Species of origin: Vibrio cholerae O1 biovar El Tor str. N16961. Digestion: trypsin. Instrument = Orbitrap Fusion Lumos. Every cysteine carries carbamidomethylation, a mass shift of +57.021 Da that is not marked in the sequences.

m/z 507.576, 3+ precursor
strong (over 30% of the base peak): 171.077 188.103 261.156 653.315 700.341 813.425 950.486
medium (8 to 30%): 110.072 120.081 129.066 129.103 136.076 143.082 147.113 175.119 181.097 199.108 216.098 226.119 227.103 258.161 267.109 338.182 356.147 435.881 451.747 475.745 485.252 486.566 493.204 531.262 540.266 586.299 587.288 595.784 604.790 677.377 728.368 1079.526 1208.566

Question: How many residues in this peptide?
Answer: 12 amino acid residues.

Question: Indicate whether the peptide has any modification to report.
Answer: No modifications to list.

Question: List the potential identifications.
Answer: NTPEEHLNTFYR
Confidence: 0.99

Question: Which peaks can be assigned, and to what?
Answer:
immonium H 110.072
immonium F 120.081
immonium Y 136.076
y(1)+ 175.119
internal TP-H2O 181.097
a(2)+ 188.103
internal TP 199.108
b(2)+ 216.098
internal PE 227.103
internal EH 267.109
y(2)+ 338.182
internal PEE 356.147
y(10)+++ 435.881
y(7)++ 475.745
y(3)+ 485.252
internal PEEH 493.204
y(8)-H2O++ 531.262
y(8)++ 540.266
y(4)+ 586.299
y(9)-H2O++ 595.784
y(9)++ 604.790
y(10)++ 653.315
y(5)+ 700.341
y(6)+ 813.425
y(7)+ 950.486
y(8)+ 1079.526
y(9)+ 1208.566